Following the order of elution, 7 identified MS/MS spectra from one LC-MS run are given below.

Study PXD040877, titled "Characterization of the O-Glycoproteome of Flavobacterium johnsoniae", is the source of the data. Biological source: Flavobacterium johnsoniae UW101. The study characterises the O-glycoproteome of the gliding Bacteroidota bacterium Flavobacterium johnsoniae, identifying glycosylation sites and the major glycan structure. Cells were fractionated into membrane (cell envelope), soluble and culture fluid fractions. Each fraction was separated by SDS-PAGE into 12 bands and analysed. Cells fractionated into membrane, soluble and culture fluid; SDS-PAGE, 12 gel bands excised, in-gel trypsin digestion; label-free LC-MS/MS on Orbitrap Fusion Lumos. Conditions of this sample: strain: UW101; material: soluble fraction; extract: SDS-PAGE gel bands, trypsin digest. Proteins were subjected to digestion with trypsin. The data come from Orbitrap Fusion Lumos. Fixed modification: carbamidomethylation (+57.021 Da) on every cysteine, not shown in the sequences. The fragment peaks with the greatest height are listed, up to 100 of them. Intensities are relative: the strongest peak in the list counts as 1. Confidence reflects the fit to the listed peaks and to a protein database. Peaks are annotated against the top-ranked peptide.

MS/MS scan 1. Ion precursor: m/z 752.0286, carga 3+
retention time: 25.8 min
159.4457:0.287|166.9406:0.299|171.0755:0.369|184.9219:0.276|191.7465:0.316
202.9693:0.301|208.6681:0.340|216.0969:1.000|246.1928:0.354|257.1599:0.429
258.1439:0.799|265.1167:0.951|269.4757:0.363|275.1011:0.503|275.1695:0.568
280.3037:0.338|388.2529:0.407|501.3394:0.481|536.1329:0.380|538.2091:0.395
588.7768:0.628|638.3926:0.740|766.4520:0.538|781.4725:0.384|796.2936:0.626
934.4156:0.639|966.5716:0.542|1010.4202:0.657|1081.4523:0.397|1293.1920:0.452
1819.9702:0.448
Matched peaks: 275.1695 -> y2; 388.2529 -> y3; 501.3394 -> y4; 638.3926 -> y5; 766.4520 -> y6; 966.5716 -> y8; 216.0969 -> b2; 257.1599 -> y2-H2O; 258.1439 -> y2-NH3
Best match: TNYQDHAENNTSLQHLIQK
Certainty: very likely
Mods: none
Chemical formula: C95H148N30O34
Share of listed intensity explained: 36%
Cleavages seen: 7 of 18
Taxon: Flavobacterium johnsoniae
Precursor neutral mass: 2253.064 Da
Order not shown by the fragments: T1-N2, Y3-T11, S12-L13, Q18-K19
Further peaks fit a co-eluting peptide: EYEATLEECCAK, 2+, precursor 751.81. Ions: 538.2091 -> y4; 796.2936 -> y6; 1010.4202 -> y8; 1081.4523 -> y9

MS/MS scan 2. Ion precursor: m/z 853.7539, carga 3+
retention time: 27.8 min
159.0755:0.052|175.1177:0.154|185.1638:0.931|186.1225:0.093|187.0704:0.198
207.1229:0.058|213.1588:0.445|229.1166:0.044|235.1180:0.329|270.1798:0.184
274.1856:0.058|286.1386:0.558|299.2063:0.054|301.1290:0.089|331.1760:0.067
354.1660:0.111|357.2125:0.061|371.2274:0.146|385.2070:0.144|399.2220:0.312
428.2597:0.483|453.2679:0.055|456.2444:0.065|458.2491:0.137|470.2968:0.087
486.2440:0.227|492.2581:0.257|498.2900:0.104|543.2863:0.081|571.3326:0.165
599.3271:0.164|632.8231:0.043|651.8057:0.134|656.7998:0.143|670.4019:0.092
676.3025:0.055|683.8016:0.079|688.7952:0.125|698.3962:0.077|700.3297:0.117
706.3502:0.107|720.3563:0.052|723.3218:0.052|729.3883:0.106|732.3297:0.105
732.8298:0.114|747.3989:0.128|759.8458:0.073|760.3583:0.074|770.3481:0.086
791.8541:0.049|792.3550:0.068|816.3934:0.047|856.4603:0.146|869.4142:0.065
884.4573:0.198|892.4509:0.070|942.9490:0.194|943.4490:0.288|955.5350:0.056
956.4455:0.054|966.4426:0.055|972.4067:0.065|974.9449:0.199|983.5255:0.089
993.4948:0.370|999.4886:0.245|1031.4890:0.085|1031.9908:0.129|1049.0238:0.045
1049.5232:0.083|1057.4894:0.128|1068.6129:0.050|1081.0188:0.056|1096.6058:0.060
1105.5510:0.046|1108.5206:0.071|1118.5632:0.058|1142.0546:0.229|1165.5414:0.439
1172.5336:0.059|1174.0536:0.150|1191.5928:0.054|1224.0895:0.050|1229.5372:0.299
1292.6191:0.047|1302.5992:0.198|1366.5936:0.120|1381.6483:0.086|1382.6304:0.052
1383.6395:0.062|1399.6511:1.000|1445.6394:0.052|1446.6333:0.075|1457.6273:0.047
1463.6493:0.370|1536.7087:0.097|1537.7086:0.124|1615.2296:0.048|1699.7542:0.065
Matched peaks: 175.1177 -> y1; 274.1856 -> y2; 492.2581 -> y4; 770.3481 -> y6; 869.4142 -> y7; 956.4455 -> y8; 1057.4894 -> y9; 1229.5372 -> y11; 1366.5936 -> y12; 683.8016 -> y12++; 1463.6493 -> y13; 732.3297 -> y13++; 974.9449 -> y17++; 1031.4890 -> y18++; 1081.0188 -> y19++; 1174.0536 -> y21++; 213.1588 -> b2; 270.1798 -> b3; 399.2220 -> b4; 498.2900 -> b5; 1096.6058 -> b10; 428.2597 -> y4-CH4SO; 543.2863 -> y5-CH4SO; 706.3502 -> y6-CH4SO; 892.4509 -> y8-CH4SO; 993.4948 -> y9-CH4SO; 1108.5206 -> y10-CH4SO; 1302.5992 -> y12-CH4SO; 651.8057 -> y12-CH4SO++; 1399.6511 -> y13-CH4SO; 1445.6394 -> y13-H2O; 1446.6333 -> y13-NH3; 700.3297 -> y13-CH4SO++; 723.3218 -> y13-H2O++; 1536.7087 -> y14-CH4SO; 791.8541 -> y14-H2O++; 942.9490 -> y17-CH4SO++; 966.4426 -> y17-NH3++; 999.4886 -> y18-CH4SO++; 1049.0238 -> y19-CH4SO++; 1142.0546 -> y21-CH4SO++; 1165.5414 -> y21-NH3++; 185.1638 -> a2; 371.2274 -> a4; 470.2968 -> a5; 1068.6129 -> a10; 286.1386 -> internal VGE; 299.2063 -> internal LGK; 385.2070 -> internal VGEV; 486.2440 -> internal GKYH; 732.8298 -> y13++ 13C; 792.3550 -> y14-H2O++ 13C; 943.4490 -> y17-CH4SO++ 13C; 1031.9908 -> y18++ 13C; 1049.5232 -> y19-CH4SO++ 13C; 1537.7086 -> y14-CH4SO 13C
Best match: IVGEVLGKYHPHGDTSVYDAM(+15.99)VR
Certainty: near certain
Mods: oxidation on M21
Chemical formula: C113H175N31O35S
Share of listed intensity explained: 73%
Cleavages seen: 15 of 22
Taxon: Flavobacterium johnsoniae
Precursor neutral mass: 2558.240 Da
Order not shown by the fragments: I1-V2, G7-H10, G13-D14, Y18-D19, A20-M21

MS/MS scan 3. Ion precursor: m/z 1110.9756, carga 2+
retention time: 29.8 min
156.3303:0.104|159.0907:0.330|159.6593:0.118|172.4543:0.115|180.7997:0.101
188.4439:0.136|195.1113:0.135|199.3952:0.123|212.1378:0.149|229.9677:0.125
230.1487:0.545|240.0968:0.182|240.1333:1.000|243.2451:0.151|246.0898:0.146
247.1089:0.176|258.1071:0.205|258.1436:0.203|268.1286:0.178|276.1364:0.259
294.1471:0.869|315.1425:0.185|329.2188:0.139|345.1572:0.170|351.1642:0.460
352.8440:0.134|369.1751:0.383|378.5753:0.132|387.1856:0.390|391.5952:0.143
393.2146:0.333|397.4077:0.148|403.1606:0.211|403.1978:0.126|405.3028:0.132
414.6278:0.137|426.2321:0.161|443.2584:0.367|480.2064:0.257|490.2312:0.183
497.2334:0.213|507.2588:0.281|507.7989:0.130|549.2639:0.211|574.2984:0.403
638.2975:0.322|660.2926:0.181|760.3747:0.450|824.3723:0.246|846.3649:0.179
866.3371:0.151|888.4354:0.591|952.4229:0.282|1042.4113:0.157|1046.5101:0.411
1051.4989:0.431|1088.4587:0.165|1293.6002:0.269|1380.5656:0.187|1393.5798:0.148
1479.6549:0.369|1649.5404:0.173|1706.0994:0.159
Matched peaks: 294.1471 -> y2; 393.2146 -> y3; 507.2588 -> y4; 638.2975 -> y5; 824.3723 -> y6; 258.1436 -> b2; 387.1856 -> b3; 276.1364 -> y2-H2O; 329.2188 -> y3-CH4SO; 443.2584 -> y4-CH4SO; 490.2312 -> y4-NH3; 574.2984 -> y5-CH4SO; 760.3747 -> y6-CH4SO; 888.4354 -> y8-CH4SO; 1051.4989 -> y9-CH4SO; 1293.6002 -> y11-CH4SO; 1479.6549 -> y13-CH4SO; 240.1333 -> b2-H2O; 369.1751 -> b3-H2O; 497.2334 -> b4-H2O; 660.2926 -> b5-H2O; 846.3649 -> b7-H2O; 1088.4587 -> b9-H2O; 1380.5656 -> b12-NH3; 230.1487 -> a2; 240.0968 -> internal EQ-H2O; 246.0898 -> internal MN; 247.1089 -> internal VM(+15.99); 258.1071 -> internal EQ; 315.1425 -> internal GAW; 345.1572 -> internal MNV; 549.2639 -> internal KEQY; 159.0907 -> W immonium
Best match: EKEQYGENQYGAWMNVM(+15.99)K
Certainty: very likely
Mods: oxidation on M17
Chemical formula: C96H141N25O32S2
Share of listed intensity explained: 68%
Cleavages seen: 7 of 17
Taxon: Flavobacterium johnsoniae
Precursor neutral mass: 2219.937 Da
Order not shown by the fragments: E1-K2, Q4-A12, M17-K18

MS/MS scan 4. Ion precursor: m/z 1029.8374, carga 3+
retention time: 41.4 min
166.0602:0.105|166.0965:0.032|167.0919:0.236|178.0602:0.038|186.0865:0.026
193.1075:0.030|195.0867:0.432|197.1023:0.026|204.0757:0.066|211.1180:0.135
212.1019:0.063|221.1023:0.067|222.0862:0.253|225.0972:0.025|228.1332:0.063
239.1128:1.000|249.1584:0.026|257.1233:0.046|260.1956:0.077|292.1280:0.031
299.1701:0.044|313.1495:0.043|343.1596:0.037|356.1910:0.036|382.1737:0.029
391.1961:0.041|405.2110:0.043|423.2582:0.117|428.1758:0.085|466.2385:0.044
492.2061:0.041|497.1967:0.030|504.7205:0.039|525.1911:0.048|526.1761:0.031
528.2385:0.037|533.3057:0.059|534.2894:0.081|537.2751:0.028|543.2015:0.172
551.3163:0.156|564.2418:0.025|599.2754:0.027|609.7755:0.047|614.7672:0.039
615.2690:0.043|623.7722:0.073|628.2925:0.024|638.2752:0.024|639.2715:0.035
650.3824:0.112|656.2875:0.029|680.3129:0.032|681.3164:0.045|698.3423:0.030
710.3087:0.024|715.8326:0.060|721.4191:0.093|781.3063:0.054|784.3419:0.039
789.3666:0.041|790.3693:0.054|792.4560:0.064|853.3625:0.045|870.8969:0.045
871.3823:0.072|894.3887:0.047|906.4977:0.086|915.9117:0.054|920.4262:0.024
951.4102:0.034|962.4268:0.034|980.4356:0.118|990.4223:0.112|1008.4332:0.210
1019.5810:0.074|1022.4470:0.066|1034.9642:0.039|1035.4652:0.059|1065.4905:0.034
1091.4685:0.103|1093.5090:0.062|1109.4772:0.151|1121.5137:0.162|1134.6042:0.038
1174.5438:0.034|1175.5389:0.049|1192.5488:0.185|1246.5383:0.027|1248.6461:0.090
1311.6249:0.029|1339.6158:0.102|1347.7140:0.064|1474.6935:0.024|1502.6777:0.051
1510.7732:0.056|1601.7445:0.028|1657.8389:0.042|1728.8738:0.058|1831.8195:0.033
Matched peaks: 260.1956 -> y2; 423.2582 -> y3; 551.3163 -> y4; 650.3824 -> y5; 721.4191 -> y6; 792.4560 -> y7; 906.4977 -> y8; 1019.5810 -> y9; 1134.6042 -> y10; 1248.6461 -> y11; 1347.7140 -> y12; 1510.7732 -> y13; 1657.8389 -> y14; 1728.8738 -> y15; 239.1128 -> b2; 781.3063 -> b7; 894.3887 -> b8; 951.4102 -> b9; 1022.4470 -> b10; 1109.4772 -> b11; 1246.5383 -> b12; 623.7722 -> b12++; 680.3129 -> b13++; 715.8326 -> b14++; 789.3666 -> b15++; 870.8969 -> b16++; 920.4262 -> b17++; 1034.9642 -> b19++; 533.3057 -> y4-H2O; 534.2894 -> y4-NH3; 221.1023 -> b2-H2O; 1091.4685 -> b11-H2O; 614.7672 -> b12-H2O++; 1175.5389 -> b22-NH3++; 211.1180 -> a2; 186.0865 -> internal NA; 197.1023 -> internal SH-CO; 212.1019 -> internal PN; 225.0972 -> internal SH; 228.1332 -> internal IN; 257.1233 -> internal NAA; 292.1280 -> internal QY; 299.1701 -> internal INA; 313.1495 -> internal PNT; 343.1596 -> internal NDI; 356.1910 -> internal NAAV; 382.1737 -> internal AFY; 391.1961 -> internal VQY; 405.2110 -> internal QYL; 428.1758 -> internal PNTD; 492.2061 -> internal YVND; 543.2015 -> internal PNTDD; 656.2875 -> internal PNTDDI; 615.2690 -> b12-H2O++ 13C; 1035.4652 -> b19++ 13C
Best match: THPNTDDIGASHIAFYVNDINAAVQYLK
Certainty: near certain
Mods: none
Chemical formula: C138H207N37O44
Share of listed intensity explained: 57%
Cleavages seen: 21 of 27
Taxon: Flavobacterium johnsoniae
Precursor neutral mass: 3086.490 Da
Order not shown by the fragments: T1-H2, P3-D7, L27-K28

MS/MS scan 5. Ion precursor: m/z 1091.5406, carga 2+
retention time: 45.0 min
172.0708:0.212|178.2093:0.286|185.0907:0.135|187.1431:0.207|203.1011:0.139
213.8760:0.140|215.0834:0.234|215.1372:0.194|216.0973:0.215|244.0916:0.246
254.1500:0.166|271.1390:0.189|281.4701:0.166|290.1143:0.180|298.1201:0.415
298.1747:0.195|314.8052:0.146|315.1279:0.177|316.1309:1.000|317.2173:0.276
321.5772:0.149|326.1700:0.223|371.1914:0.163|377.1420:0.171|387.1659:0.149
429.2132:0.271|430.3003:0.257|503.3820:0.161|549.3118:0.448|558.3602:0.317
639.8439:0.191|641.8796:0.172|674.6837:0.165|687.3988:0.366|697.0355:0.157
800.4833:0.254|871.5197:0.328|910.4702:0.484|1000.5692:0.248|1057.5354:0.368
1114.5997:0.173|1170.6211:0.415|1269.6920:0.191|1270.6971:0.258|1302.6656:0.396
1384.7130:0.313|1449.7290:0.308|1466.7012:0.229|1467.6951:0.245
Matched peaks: 317.2173 -> y3; 430.3003 -> y4; 558.3602 -> y5; 687.3988 -> y6; 800.4833 -> y7; 871.5197 -> y8; 1000.5692 -> y9; 1114.5997 -> y10; 1302.6656 -> y12; 1449.7290 -> y13; 215.0834 -> b2-H2O; 316.1309 -> b3-H2O; 429.2132 -> b4-H2O; 315.1279 -> internal NEA; 371.1914 -> internal LEQ
Best match: MTTIASQFGMNEALEQLGIK
Certainty: near certain
Mods: none
Chemical formula: C94H156N24O31S2
Share of listed intensity explained: 38%
Cleavages seen: 10 of 19
Taxon: Flavobacterium johnsoniae
Precursor neutral mass: 2181.067 Da
Order not shown by the fragments: M1-Q7, G9-M10, G18-K20

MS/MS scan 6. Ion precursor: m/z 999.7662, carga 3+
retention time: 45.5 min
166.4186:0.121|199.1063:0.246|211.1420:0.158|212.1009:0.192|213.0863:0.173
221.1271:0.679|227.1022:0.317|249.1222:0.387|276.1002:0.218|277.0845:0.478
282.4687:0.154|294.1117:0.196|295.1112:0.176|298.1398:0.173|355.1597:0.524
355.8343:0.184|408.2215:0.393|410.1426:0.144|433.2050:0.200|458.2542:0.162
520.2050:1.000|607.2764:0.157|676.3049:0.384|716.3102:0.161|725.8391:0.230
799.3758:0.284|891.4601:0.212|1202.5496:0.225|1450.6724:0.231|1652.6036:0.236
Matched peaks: 294.1117 -> y2; 520.2050 -> y4; 249.1222 -> b2; 676.3049 -> b11++; 1450.6724 -> b12; 725.8391 -> b12++; 799.3758 -> b13++; 276.1002 -> y2-H2O; 277.0845 -> y2-NH3; 221.1271 -> a2; 199.1063 -> internal PE-CO; 211.1420 -> internal IP; 227.1022 -> internal PE; 295.1112 -> internal YM; 355.1597 -> internal PEQ
Best match: TFLDLDGHHWEVFYMDETQIPEQM(+15.99)
Certainty: very likely
Mods: oxidation on M24
Chemical formula: C135H189N31O43S2
Share of listed intensity explained: 66%
Cleavages seen: 6 of 23
Taxon: Flavobacterium johnsoniae
Precursor neutral mass: 2996.277 Da
Order not shown by the fragments: T1-F2, L3-E11, Y14-I20, P21-E22, Q23-M24

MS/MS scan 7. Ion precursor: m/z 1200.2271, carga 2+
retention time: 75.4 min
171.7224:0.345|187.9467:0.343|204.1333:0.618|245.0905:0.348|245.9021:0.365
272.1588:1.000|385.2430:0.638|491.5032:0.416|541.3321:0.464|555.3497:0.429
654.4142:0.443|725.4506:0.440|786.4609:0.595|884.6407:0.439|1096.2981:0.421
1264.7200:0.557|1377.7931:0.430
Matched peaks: 204.1333 -> y2; 786.4609 -> y7; 1264.7200 -> y11; 1377.7931 -> y12; 272.1588 -> b3; 385.2430 -> b4; 555.3497 -> b6; 654.4142 -> b7
Best match: SALLIGVIALALFAFIIQDLIGK
Certainty: very likely
Mods: none
Chemical formula: C117H195N25O28
Share of listed intensity explained: 57%
Cleavages seen: 8 of 22
Taxon: Flavobacterium johnsoniae
Precursor neutral mass: 2398.440 Da
Order not shown by the fragments: S1-L3, I5-G6, I8-A11, F13-I16, I17-I21, G22-K23